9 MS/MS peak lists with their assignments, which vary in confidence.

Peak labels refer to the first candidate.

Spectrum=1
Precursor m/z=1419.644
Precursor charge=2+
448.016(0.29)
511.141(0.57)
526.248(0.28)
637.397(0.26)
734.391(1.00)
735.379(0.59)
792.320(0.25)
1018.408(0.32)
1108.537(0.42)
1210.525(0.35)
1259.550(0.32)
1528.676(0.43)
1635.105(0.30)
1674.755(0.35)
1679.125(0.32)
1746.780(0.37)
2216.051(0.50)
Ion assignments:
y6 734.391
b4 511.141
b7 +IPA 792.320
b15 1674.755
b5-H3PO4 526.248
Best hit: S[Phospho]DVEIPATVTAFSFEDDTVPLS[Phospho]PLK, probability 60%

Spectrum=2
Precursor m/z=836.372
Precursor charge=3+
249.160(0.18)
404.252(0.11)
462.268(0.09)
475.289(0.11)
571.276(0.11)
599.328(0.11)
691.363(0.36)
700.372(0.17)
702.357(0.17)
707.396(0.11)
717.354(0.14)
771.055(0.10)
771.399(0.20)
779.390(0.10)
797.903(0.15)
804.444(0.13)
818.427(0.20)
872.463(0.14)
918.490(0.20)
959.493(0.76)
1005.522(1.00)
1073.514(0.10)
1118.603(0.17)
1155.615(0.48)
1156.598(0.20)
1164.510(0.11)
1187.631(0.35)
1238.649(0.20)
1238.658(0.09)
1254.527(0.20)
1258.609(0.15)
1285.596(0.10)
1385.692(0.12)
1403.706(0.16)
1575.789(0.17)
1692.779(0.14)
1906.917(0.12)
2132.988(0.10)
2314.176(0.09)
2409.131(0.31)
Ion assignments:
y4 462.268
y5 +H 599.328
y6 +T 700.372
y8 +TA 872.463
y9 +S 959.493
y11 +PV 1155.615
y15 1692.779
y12-H3PO4 1238.649
y15-H3PO4++ 797.903
y19-H3PO4 2132.988
b6-H3PO4 717.354
b9-H3PO4 1073.514
b10-H3PO4 1254.527
a2 249.160
Best hit: YIKENS[Phospho]PC[Carbamidomethyl]VT[Phospho]PVSTATHSLSR, probability 99%

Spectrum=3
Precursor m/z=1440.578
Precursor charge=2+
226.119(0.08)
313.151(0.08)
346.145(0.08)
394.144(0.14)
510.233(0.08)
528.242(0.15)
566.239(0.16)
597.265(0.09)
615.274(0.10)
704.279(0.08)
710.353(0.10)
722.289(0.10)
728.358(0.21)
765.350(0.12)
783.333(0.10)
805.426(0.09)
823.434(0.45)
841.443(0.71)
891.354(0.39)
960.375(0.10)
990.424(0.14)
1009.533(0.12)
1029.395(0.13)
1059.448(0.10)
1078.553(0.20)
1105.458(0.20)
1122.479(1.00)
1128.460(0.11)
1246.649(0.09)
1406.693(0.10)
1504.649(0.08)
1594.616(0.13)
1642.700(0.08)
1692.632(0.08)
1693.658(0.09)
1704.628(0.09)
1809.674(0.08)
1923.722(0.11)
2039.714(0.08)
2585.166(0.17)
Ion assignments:
y10 1122.479
y15 1704.628
y18 +PAS[Phospho] 2039.714
b10 841.443
b12 +PA 1009.533
b16 1504.649
y10-NH3 1105.458
b10-H2O 823.434
b13-H3PO4 1078.553
b15-H3PO4 1246.649
internal-PAG 226.119
internal-SPAG 313.151
internal-MDV 346.145
internal-FMD 394.144
Best hit: LLSPAGSSGAPAS[Phospho]PAC[Carbamidomethyl]SS[Phospho]PPSSEFMDVN, probability 55%; or LLSPAGSSGAPAS[Phospho]PAC[Carbamidomethyl]S[Phospho]SPPSSEFMDVN, probability 5%
The fragments leave the site open.

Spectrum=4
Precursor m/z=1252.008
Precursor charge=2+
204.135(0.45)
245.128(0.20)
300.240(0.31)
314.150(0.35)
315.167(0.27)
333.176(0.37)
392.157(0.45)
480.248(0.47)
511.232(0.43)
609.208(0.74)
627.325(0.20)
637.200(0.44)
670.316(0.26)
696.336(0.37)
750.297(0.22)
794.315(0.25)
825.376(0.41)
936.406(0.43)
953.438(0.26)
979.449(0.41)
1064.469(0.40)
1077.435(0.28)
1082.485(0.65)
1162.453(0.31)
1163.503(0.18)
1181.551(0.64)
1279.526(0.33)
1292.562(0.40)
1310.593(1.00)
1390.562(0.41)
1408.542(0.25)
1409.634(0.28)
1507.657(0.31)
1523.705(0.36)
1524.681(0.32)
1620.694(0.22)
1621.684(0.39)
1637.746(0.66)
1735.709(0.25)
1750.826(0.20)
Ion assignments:
y2 +GK 204.135
y3 +E 333.176
y4 +F 480.248
y5 +F 627.325
y6 +S[Phospho] 794.315
y10 1279.526
y11 +E 1408.542
y12 +V 1507.657
y13 +N 1621.684
y14 +N 1735.709
y3-H2O 315.167
y6-H3PO4 696.336
y7-H3PO4 825.376
y8-H3PO4 953.438
y9-H3PO4 1082.485
y9-H2O 1162.453
y10-H3PO4 1181.551
y11-H3PO4 1310.593
y11-H2O 1390.562
y12-H3PO4 1409.634
y13-H3PO4 1523.705
y14-H3PO4 1637.746
y15-H3PO4 1750.826
b5-H2O 637.200
b6-H3PO4 670.316
b6-H2O 750.297
b9-H2O 1077.435
internal-PF 245.128
Best hit: ENS[Phospho]PFLNNVEVEQES[Phospho]FFEGK, probability 99%

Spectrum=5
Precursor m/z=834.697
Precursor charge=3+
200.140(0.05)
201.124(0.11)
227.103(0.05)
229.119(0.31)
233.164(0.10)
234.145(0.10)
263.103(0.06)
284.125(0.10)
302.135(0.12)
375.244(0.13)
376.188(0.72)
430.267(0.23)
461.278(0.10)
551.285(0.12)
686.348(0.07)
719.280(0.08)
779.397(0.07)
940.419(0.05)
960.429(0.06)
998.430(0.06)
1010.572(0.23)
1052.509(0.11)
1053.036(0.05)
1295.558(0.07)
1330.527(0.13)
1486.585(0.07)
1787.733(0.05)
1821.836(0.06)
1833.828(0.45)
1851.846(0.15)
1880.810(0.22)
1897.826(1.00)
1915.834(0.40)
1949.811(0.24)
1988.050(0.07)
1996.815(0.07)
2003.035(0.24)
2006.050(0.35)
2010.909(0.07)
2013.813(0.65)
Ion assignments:
y2 +SK 234.145
y4 +PV 430.267
y11 1295.558
y15 1787.733
y17 +PE 2013.813
b2 +LD 229.119
b3 +F 376.188
y17-H3PO4 1915.834
y17-CH4SO 1949.811
a2 201.124
Best hit: LDFLPEM[Oxidation]MVDHC[Carbamidomethyl]SLNSS[Phospho]PVSK, probability 40%; or LDFLPEMM[Oxidation]VDHC[Carbamidomethyl]SLNS[Phospho]SPVSK, probability 20%; or LDFLPEM[Oxidation]MVDHC[Carbamidomethyl]SLNS[Phospho]SPVSK, probability 20%; or LDFLPEM[Oxidation]MVDHC[Carbamidomethyl]S[Phospho]LNSSPVSK, probability 10%
The fragments leave the site open.

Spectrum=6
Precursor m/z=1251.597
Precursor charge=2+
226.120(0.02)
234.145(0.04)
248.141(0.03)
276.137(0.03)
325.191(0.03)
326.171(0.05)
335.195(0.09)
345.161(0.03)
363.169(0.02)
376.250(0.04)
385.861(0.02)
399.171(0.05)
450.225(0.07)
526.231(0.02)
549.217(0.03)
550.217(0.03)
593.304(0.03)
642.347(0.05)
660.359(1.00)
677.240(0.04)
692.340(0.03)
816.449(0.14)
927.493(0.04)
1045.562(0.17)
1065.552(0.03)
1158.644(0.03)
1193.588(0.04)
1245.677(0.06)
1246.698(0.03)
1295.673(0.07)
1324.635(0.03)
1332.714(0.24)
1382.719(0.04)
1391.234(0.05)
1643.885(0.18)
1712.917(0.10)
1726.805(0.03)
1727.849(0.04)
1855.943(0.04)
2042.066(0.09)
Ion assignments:
y2 +SK 234.145
y3 +T 335.195
y4 +D 450.225
y6 +PL 660.359
y8 +GV 816.449
y10 +TQ 1045.562
y11 +I 1158.644
y12 +S 1245.677
y13 +S 1332.714
y16 +PTL 1643.885
b2 +QF 276.137
b3 +S 363.169
y6-H2O 642.347
y9-NH3 927.493
y17-H3PO4 1712.917
y20-H3PO4 2042.066
b3-H2O 345.161
a2 248.141
internal-PLD 326.171
Best hit: QFSPTMS[Phospho]PTLSSITQGVPLDTSK, probability 90%; or QFSPT[Phospho]MSPTLSSITQGVPLDTSK, probability 10%
The fragments leave the site open.

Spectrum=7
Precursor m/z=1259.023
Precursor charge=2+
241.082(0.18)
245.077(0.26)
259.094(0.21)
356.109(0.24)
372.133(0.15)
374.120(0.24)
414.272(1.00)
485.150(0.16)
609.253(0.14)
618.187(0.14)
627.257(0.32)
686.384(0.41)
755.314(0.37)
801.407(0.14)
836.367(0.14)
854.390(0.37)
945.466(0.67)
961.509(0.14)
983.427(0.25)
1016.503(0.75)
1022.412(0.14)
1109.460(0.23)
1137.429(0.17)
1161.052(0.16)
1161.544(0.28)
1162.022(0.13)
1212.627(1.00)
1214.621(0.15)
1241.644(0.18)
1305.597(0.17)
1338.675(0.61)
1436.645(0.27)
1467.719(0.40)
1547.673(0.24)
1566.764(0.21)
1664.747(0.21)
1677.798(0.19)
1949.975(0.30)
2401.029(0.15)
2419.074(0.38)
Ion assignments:
y4 414.272
y7 +GSQ 686.384
y8 +D 801.407
y10 +GS 945.466
y11 +A 1016.503
y13 +PV 1212.627
y15 +GS[Phospho] 1436.645
y17 +VE 1664.747
y15-H3PO4 1338.675
y16-H3PO4 1467.719
y16-H2O 1547.673
y21-H3PO4 1949.975
b4-H3PO4 372.133
b7-H3PO4 627.257
b8-H3PO4 755.314
b9-H3PO4 854.390
b10-H3PO4 983.427
Best hit: AC[Carbamidomethyl]AS[Phospho]PSAQVEGS[Phospho]PVAGSDGSQPAVK, probability 90%

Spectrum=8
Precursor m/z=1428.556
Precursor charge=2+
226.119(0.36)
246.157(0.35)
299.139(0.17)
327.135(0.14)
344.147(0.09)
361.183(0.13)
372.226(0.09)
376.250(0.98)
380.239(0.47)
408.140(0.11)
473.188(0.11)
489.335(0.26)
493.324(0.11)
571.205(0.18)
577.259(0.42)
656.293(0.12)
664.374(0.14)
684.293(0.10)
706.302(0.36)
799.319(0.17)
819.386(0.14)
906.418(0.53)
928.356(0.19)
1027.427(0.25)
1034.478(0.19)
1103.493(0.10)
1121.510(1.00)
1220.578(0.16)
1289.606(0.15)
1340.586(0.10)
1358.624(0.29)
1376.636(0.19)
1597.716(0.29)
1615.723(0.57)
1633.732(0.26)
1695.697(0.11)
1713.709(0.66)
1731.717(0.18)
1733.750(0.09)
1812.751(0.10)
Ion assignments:
y2 +AR 246.157
y3 +D 361.183
y5 +SE 577.259
y6 +E 706.302
y7 +L 819.386
y8 +S 906.418
y9 +Q 1034.478
y10 +S 1121.510
y11 +V 1220.578
b2 +YY 327.135
b4 +ED 571.205
b5 +L 684.293
b6 +D 799.319
b7 +E 928.356
b8 +V 1027.427
y10-H2O 1103.493
y12-H3PO4 1289.606
y13-H3PO4 1376.636
y16-H3PO4 1731.717
a2 299.139
a5 656.293
internal-DLD 344.147
internal-YED 408.140
internal-EDLD 473.188
Best hit: YYEDLDEVS[Phospho]STSS[Phospho]VSQSLESEDAR, probability 45%; or YYEDLDEVSS[Phospho]TSS[Phospho]VSQSLESEDAR, probability 30%; or YYEDLDEVSST[Phospho]SS[Phospho]VSQSLESEDAR, probability 10%
The fragments leave the site open.

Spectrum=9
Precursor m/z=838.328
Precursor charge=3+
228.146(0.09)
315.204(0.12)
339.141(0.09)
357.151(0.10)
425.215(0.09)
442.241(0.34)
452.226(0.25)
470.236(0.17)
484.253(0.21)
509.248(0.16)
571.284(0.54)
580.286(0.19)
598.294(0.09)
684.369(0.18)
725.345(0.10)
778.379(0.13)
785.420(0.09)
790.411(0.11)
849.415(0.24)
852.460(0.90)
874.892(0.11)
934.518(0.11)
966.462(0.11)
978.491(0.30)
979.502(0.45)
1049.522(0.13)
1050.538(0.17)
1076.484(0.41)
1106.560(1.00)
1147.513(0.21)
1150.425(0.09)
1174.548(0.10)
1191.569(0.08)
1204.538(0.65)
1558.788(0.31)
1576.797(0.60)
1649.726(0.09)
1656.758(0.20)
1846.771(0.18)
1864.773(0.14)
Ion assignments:
y3 +PAK 315.204
y8 849.415
y8++ 425.215
b2 +RA 228.146
y8-CH4SO 785.420
y11-NH3 1147.513
b10-H3PO4 1150.425
Best hit: RAS[Phospho]WAS[Phospho]ENGETDAEGTQM[Oxidation]TPAK, probability 35%; or RASWAS[Phospho]ENGET[Phospho]DAEGTQM[Oxidation]TPAK, probability 10%; or RAS[Phospho]WASENGET[Phospho]DAEGTQM[Oxidation]TPAK, probability 5%
The fragments leave the site open.

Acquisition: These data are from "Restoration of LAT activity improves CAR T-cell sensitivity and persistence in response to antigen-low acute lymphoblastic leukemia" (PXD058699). Origin (species): Homo sapiens. The peptides come from proteins digested with trypsin. MS/MS acquired on Q Exactive HF-X. Fragment m/z values are singly charged equivalents where a charge could be assigned, and as recorded otherwise.